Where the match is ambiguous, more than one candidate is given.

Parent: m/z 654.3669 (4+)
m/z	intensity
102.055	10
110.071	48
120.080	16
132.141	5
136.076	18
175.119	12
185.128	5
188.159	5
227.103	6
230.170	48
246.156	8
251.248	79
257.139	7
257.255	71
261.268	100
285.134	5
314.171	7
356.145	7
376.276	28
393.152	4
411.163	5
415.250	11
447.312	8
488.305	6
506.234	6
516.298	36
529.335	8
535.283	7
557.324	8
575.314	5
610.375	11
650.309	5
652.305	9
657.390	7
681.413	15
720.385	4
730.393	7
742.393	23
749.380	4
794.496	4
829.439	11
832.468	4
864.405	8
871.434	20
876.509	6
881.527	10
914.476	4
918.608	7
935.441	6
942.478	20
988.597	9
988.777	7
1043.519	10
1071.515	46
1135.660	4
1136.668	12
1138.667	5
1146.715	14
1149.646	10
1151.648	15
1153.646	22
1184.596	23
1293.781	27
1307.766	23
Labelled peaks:
m/z 376.276: y1 +K[TMT6plex]
m/z 918.608: y4 +NAK[TMT6plex]
m/z 1146.715: y6 +LD
m/z 1293.781: y7 +F
m/z 415.250: b2 +[TMT6plex]-GQ
m/z 516.298: b3 +T
m/z 742.393: b5 +PE
m/z 871.434: b6 +E
m/z 942.478: b7 +A
m/z 1071.515: b8 +E
m/z 1184.596: b9 +L
m/z 488.305: a3
m/z 914.476: a7
m/z 1043.519: a8
m/z 314.171: internal AEL
m/z 356.145: internal PEE
m/z 102.055: immonium E
m/z 110.071: immonium H
m/z 120.080: immonium F
m/z 230.170: intact tag
Top candidate: [TMT6plex]-GQTPEEAELHFLDNAK[TMT6plex]K[TMT6plex] - 0.99
Modified residues: a TMT 6/10/11-plex tag on the N-terminus, a TMT 6/10/11-plex tag on K16 and a TMT 6/10/11-plex tag on K17 | Molecular formula: C108[13C]12H191N26[15N]3O35 | Calculated monoisotopic mass: 2613.4371 Da | Intensity explained: 41% | Cleavages seen: 11 of 16 | Protein match: Erythrocyte membrane protein band 4.1 (MGAL_10B051816, A0A8B6ENJ2) | Position in protein: 192-208 | Precursor neutral mass: 2613.438 Da

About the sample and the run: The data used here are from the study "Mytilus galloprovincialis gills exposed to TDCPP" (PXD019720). Sample species: Mytilus galloprovincialis. The sample: run type: fraction series; material: gills; mixed conditions: control, solvent control (acetone) and TDCPP 10 µg/L at 7 and 28 days; extract: high pH reversed-phase peptide fraction; fraction: fraction 4. Cleaved with trypsin. Tandem mass spectra were obtained on LTQ Orbitrap Elite.